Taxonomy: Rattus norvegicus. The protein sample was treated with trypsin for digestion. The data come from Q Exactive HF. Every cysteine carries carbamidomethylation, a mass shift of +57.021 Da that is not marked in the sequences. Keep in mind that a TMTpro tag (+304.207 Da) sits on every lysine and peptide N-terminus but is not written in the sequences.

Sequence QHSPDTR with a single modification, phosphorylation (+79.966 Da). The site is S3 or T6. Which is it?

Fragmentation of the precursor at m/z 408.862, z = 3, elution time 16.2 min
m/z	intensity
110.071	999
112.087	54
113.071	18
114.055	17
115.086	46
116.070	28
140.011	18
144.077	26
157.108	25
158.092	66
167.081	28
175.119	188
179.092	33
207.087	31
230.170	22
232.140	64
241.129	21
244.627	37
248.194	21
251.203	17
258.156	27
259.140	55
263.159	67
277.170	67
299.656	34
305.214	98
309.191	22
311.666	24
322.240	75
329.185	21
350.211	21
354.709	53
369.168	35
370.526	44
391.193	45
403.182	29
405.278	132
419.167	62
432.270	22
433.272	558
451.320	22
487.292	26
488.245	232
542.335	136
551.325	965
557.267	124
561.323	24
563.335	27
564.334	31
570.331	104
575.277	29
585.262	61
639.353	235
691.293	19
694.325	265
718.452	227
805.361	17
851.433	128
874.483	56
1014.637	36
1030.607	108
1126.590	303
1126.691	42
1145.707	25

Answer: S3 (QHS[Phospho]PDTR). y4(2+) at 244.627, y3 at 391.193 and y4 at 488.245 can be explained by S3 but not by T6.

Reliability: secure
Annotated peaks:
110.071  immonium H
112.087  immonium R-NH3
157.108  y1-H2O
158.092  y1-NH3
175.119  y1
244.627  y4(2+)
258.156  y2-H2O
259.140  y2-NH3
305.214  cleaved tag
369.168  b3(2+)
391.193  y3
403.182  prec-NH3(3+)
405.278  a1
433.272  b1
488.245  y4
542.335  a2
557.267  y5-H3PO4
570.331  b2
639.353  b3-H3PO4
694.325  y6-H3PO4
851.433  b5-H3PO4